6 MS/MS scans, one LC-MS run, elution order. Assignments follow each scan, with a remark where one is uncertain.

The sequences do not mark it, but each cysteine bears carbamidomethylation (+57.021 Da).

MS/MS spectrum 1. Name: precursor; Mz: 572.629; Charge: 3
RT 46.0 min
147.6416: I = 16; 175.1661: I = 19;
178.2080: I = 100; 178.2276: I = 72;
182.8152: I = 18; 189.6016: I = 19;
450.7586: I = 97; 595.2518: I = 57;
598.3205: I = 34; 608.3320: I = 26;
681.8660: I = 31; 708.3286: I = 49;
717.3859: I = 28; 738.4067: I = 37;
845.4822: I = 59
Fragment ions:
845.4822  y(6)
595.2518  b(6)
708.3286  b(7)
Top hit: HAAEGEIYTK[GG]LNQK [0.40] or HAAEGEIYTKLNQK[GG] [0.15] or another sequence or form [0.45]
The peaks do not settle the modification site.

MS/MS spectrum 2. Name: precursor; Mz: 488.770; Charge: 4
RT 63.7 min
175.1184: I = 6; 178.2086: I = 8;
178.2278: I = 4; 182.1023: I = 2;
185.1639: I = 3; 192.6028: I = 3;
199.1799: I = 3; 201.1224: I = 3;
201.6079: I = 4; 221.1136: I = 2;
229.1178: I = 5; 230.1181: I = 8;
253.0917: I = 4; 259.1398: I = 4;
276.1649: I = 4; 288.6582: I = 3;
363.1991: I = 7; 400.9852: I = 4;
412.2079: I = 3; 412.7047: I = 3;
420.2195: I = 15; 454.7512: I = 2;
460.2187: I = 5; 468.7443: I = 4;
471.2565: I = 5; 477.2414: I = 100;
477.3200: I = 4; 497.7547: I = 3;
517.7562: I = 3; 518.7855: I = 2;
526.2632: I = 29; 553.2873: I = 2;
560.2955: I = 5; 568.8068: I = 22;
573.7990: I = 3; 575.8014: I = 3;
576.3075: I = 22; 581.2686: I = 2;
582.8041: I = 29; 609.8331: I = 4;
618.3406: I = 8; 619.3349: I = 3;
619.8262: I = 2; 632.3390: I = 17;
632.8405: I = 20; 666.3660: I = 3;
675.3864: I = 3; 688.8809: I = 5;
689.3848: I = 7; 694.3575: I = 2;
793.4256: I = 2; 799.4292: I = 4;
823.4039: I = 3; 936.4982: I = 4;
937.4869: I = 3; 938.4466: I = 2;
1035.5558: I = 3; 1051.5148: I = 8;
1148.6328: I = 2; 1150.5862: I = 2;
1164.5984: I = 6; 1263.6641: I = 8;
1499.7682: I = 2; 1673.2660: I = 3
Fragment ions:
175.1184  y(1)
276.1649  y(2)
363.1991  y(3)
182.1023  y(3)++
420.2195  y(4)
477.2414  y(5)
576.3075  y(6)
288.6582  y(6)++
689.3848  y(7)
229.1178  b(2)
471.2565  b(3)
799.4292  b(6)
936.4982  b(7)
468.7443  b(7)++
1051.5148  b(8)
526.2632  b(8)++
1164.5984  b(9)
582.8041  b(9)++
1263.6641  b(10)
632.3390  b(10)++
688.8809  b(11)++
259.1398  y(2)-NH3
201.6079  y(4)-H2O++
460.2187  y(5)-NH3
230.1181  y(5)-H2O++
568.8068  y(11)-NH3++
573.7990  b(9)-H2O++
201.1224  a(2)
253.0917  internal HD
632.8405  b(10)++ iso1
Top hit: LDK[GG]SQIHDIVLVGGSTR [0.99]
Calculated monoisotopic mass: 1951.0487 Da | Matched intensity: 77% | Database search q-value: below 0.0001 | Protein match: Heat shock cognate 71 kDa protein (HSPA8, P11142) | Protein's organism: Homo sapiens | Order not fixed by the main ion series: L1-D2, S4-I6

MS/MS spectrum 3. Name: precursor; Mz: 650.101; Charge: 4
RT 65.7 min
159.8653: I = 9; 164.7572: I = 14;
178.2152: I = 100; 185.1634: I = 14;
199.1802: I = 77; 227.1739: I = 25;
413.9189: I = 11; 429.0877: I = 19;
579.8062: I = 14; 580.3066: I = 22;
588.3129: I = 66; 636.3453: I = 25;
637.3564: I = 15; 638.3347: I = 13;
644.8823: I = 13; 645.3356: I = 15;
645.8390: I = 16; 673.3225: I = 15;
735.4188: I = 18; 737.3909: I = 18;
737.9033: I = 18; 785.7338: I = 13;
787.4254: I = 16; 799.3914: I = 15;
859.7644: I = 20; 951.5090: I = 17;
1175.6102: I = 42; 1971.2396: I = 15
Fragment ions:
636.3453  y(5)
735.4188  y(6)
1175.6102  y(10)
588.3129  y(10)++
645.3356  y(11)++
737.3909  y(13)++
227.1739  b(2)
579.8062  y(10)-NH3++
199.1802  a(2)
645.8390  p-NH3++++
Top hit: LIGDAAK[GG]NQVALNPQNTVFDAKR [0.90]
Calculated monoisotopic mass: 2596.3721 Da | Matched intensity: 47% | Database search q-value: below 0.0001 | Protein match: Heat shock 70 kDa protein 1A (HSPA1A, P0DMV8) | Protein's organism: Homo sapiens | Order not fixed by the main ion series: G3-V10, A11-L12, P14-T17, F19-R23

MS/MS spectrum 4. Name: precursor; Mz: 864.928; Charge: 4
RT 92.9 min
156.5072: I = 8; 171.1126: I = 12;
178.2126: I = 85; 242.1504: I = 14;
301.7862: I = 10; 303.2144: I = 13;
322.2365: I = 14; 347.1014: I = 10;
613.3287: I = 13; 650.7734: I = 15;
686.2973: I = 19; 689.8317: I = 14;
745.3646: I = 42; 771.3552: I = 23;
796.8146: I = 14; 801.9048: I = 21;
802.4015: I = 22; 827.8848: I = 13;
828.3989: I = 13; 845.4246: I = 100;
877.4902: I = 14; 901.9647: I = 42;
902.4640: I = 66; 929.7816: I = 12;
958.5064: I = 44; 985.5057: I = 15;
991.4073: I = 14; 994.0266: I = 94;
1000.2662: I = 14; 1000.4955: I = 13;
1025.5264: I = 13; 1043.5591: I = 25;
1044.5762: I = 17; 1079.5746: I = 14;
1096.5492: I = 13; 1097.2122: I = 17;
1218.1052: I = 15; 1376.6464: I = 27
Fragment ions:
303.2144  y(2)
1376.6464  y(11)
745.3646  y(12)++
801.9048  y(13)++
845.4246  y(14)++
901.9647  y(15)++
958.5064  y(16)++
994.0266  y(17)++
1043.5591  y(18)++
929.7816  y(24)+++
171.1126  b(2)
242.1504  b(3)
613.3287  b(6)
650.7734  b(12)++
686.2973  b(13)++
771.3552  b(15)++
827.8848  b(16)++
985.5057  y(17)-NH3++
347.1014  internal CDA
802.4015  y(13)++ iso1
902.4640  y(15)++ iso1
Top hit: GLADKQGPEECDAVALLSLINSCDHFVVDRK [0.90]
Calculated monoisotopic mass: 3455.6813 Da | Matched intensity: 68% | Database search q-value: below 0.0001 | Protein match: Uncharacterized protein CXorf38 (CXorf38, Q8TB03) | Protein's organism: Homo sapiens | Order not fixed by the main ion series: G1-L2, D4-Q6, P8-D12, N21-D29, R30-K31

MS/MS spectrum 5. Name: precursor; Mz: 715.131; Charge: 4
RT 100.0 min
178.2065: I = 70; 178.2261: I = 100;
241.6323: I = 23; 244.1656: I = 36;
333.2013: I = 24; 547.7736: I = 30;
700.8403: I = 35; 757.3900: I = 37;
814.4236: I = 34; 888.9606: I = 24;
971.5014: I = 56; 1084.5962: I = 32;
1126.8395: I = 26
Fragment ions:
244.1656  y(2)
971.5014  y(9)
1084.5962  y(10)
700.8403  b(12)++
757.3900  b(13)++
Top hit: K[GG]AFEEAEKNAPAIIFIDELDAIAPK [0.40] or KAFEEAEK[GG]NAPAIIFIDELDAIAPK [0.20] or another sequence or form [0.40]
The peaks do not settle the modification site.

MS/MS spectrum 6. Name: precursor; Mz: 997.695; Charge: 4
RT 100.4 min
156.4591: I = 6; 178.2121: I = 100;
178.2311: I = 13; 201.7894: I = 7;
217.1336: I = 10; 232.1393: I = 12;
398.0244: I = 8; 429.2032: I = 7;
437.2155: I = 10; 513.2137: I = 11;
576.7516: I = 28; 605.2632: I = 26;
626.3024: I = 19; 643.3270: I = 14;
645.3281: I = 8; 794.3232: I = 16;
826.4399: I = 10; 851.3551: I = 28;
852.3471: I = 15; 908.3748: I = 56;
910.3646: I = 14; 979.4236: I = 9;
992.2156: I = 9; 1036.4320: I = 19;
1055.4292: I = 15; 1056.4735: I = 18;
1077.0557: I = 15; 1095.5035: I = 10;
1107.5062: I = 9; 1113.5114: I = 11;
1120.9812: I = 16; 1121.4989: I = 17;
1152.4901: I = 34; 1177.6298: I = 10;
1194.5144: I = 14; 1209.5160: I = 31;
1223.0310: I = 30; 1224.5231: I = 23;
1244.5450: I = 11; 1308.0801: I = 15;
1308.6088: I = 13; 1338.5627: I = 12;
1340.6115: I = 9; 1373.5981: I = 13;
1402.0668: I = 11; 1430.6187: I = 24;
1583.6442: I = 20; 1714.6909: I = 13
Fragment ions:
232.1393  y(2)
794.3232  y(7)
851.3551  y(8)
908.3748  y(9)
1055.4292  y(10)
1152.4901  y(11)
576.7516  y(11)++
1209.5160  y(12)
605.2632  y(12)++
1338.5627  y(13)
1583.6442  y(16)
1714.6909  y(17)
1120.9812  y(21)++
1194.5144  y(22)++
1223.0310  y(23)++
1308.0801  y(25)++
643.3270  b(7)
1113.5114  b(13)
1244.5450  b(14)
1373.5981  b(15)
1430.6187  b(16)
513.2137  b(6)-NH3
626.3024  b(7)-NH3
1095.5035  b(13)-H2O
Top hit: GIGMGNIGPAGMGMEGIGFGINK[GG]MGGMEGPFGGGMENMGR [0.90]
Calculated monoisotopic mass: 3986.7487 Da | Matched intensity: 56% | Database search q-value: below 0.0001 | Protein match: Heterogeneous nuclear ribonucleoprotein M (HNRNPM, P52272) | Protein's organism: Homo sapiens | Order not fixed by the main ion series: G1-I7, G8-G13, G20-K23, G25-M27, G34-M38, G39-R40

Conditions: Sample source (organism): Homo sapiens. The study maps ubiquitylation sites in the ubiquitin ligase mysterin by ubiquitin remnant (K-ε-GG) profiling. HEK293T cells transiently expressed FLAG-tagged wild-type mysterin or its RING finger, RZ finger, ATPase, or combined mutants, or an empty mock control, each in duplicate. Recorded for this sample: strain: HEK293T; material: cells; extract: K-ε-GG ubiquitin remnant peptide enrichment. The digest was prepared with trypsin. Which instrument and fragmentation? Orbitrap Fusion Lumos and HCD.